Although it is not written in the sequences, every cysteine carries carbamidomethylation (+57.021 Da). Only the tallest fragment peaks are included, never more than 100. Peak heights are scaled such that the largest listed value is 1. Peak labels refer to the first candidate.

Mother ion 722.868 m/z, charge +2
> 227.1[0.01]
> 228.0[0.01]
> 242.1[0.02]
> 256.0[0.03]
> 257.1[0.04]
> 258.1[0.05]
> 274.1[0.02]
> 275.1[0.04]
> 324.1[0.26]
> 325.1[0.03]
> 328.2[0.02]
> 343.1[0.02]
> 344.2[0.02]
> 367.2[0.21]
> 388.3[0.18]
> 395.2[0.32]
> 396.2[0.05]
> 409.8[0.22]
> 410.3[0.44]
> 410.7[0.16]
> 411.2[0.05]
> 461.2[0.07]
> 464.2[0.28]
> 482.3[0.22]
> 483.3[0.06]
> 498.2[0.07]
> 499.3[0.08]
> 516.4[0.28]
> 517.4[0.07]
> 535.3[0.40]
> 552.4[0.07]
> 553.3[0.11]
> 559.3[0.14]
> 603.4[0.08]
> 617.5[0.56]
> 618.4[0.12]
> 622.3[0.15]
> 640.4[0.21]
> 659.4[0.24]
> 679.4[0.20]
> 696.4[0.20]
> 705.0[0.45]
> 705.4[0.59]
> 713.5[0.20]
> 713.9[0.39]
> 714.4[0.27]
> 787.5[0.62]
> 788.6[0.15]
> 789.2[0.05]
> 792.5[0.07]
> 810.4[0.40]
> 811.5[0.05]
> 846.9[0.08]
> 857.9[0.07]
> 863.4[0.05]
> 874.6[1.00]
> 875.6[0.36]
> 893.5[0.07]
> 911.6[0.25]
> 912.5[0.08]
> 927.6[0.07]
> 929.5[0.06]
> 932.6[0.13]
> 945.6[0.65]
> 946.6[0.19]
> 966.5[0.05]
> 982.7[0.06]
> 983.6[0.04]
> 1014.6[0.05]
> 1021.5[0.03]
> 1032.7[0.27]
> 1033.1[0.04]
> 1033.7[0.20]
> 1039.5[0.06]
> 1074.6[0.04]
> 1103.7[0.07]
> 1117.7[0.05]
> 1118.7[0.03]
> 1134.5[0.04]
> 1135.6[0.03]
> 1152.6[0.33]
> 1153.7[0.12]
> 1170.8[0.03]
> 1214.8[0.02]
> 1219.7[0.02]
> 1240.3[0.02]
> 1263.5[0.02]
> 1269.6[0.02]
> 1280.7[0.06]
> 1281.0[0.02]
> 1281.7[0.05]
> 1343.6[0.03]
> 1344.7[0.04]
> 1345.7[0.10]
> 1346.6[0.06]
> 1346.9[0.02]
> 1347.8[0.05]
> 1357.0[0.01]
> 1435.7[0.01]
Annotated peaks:
y2: 275.1
y3: 388.3
y4: 516.4
y5: 617.5
y7: 787.5
y8: 874.6
y9: 945.6
y10: 1032.7
y11: 1103.7
y11++: 552.4
b2: 227.1
b10: 929.5
y2-H2O: 257.1
y4-NH3: 499.3
y6-NH3: 713.5
y9-H2O: 927.6
y10-H2O: 1014.6
b3-H2O: 324.1
b4-H2O: 395.2
b5-H2O: 482.3
b6-H2O: 553.3
b7-H2O: 640.4
b9-H2O: 810.4
b10-H2O: 911.6
b11-H2O: 1039.5
b12-H2O: 1152.6
b13-H2O: 1280.7
prec-H2O++: 713.9
y4 M+1: 517.4
y5 M+1: 618.4
y7 M+1: 788.6
b9-H2O M+1: 811.5
y8 M+1: 875.6
b10-H2O M+1: 912.5
y9 M+1: 946.6
b12-H2O M+1: 1153.7
Candidates:
1. EPDASASGLTQLQK - confident, 99%
Theoretical neutral mass: 1443.7205 Da
Backbone bonds with an ion: 10 of 13
Protein match: Chemotaxis protein (BAE27_04895, A0A1E7YVW1)
Residues: 412-425
Organism: Acidithiobacillus caldus
Neutral mass: 1443.721 Da

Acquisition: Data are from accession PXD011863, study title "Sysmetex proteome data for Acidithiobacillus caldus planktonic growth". The biological source of the sample is Acidithiobacillus caldus. Part of a biomining project studying planktonic and mineral-attached (biofilm) cells of acidophilic bacteria during chalcopyrite bioleaching, alone or in combinations and inoculation orders. This dataset holds proteomes of planktonic Acidithiobacillus caldus cells. Experimental condition: material: planktonic cells. Proteolysis: trypsin. The peptides were measured on LTQ Orbitrap Elite. Fragments were measured at unit resolution, so match them within 0.5 m/z.